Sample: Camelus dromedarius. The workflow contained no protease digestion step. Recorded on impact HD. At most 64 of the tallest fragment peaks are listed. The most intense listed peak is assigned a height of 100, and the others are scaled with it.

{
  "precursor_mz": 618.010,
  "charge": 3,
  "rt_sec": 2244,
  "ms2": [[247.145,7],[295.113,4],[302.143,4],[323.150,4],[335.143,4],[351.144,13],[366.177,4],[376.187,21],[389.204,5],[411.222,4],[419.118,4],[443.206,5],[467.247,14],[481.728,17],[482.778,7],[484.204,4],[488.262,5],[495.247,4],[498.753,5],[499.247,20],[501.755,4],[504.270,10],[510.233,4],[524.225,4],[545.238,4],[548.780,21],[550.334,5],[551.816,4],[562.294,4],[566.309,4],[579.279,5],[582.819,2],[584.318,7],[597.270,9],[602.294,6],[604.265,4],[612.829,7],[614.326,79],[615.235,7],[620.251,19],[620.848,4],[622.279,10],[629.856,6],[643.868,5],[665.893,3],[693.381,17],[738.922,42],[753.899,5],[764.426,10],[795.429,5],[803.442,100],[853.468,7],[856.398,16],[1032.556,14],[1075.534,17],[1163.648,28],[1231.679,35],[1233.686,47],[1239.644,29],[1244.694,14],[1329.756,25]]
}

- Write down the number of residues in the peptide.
  The peptide is 17 residues long.

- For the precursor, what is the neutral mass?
  1851.008 Da. Working: subtract the proton mass 1.00728 from the m/z, then multiply by 3.

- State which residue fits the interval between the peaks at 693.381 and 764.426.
  A difference of 71.045 is observed; it matches alanine (A), residue mass 71.037.

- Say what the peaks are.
  803.442 y15++; 738.922 y14++; 1329.756 y13; 376.187 b3; 693.381 y7; 764.426 y8; 247.145 b2; 629.856 y12++; 488.262 b8++; 389.204 y4-H2O; 551.816 y11++; 620.848 y12-H2O++

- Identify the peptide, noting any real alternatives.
  FVEFARPQIAGTKSTTV (firm, 99%)

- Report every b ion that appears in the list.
  b2, b3 and b8.

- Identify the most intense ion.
  The annotation at m/z 803.442 is y15++, which stands for the last 15 residues (EFARPQIAGTKSTTV), charge 2+.

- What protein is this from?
  DCN1-like protein (Cadr_000000471, A0A5N4EIV9), residues 97 to 113.

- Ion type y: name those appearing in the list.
  y7, y8, y11, y12, y13, y14 and y15.